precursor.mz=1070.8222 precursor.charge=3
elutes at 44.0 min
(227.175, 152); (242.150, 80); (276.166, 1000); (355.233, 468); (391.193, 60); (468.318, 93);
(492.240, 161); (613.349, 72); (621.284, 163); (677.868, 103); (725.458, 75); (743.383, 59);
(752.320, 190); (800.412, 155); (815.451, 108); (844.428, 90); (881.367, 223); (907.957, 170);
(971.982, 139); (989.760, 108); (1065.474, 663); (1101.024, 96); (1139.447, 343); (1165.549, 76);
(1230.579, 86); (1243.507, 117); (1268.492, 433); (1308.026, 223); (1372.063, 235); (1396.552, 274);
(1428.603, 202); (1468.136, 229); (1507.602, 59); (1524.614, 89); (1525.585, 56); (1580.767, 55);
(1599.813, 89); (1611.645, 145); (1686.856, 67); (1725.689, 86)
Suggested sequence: ILQLKESRQEEMNSQQEEEEMETDTR (high)
Elemental formula: C128H212N38O54S2
Monoisotopic mass: 3209.4453 Da
Precursor error: -0.1 ppm
Matched intensity: 83%
Backbone bonds with an ion: 20 of 25
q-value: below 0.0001
Species: Mus musculus
Order not shown by the fragments: S7-E10, T25-R26
What each peak is: 276.166 y(2); 391.193 y(3); 492.240 y(4); 621.284 y(5); 752.320 y(6); 881.367 y(7); 1139.447 y(9); 1268.492 y(10); 1396.552 y(11); 1524.614 y(12); 1611.645 y(13); 1725.689 y(14); 1243.507 y(20)++; 1308.026 y(21)++; 1372.063 y(22)++; 1428.603 y(23)++; 227.175 b(2); 355.233 b(3); 468.318 b(4); 725.458 b(6); 613.349 b(10)++; 677.868 b(11)++; 743.383 b(12)++; 1599.813 b(13); 800.412 b(13)++; 1686.856 b(14); 907.957 b(15)++; 971.982 b(16)++; 1101.024 b(18)++; 1165.549 b(19)++; 1468.136 b(24)++; 242.150 int(LQ)

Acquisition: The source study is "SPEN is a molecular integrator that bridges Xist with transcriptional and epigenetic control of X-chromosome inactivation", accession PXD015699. The sample is from Mus musculus. Sample details: material: nuclear extract; extract: GFP-trap immunoprecipitate. The digestion used trypsin. Data were collected with HCD fragmentation on Q Exactive HF-X.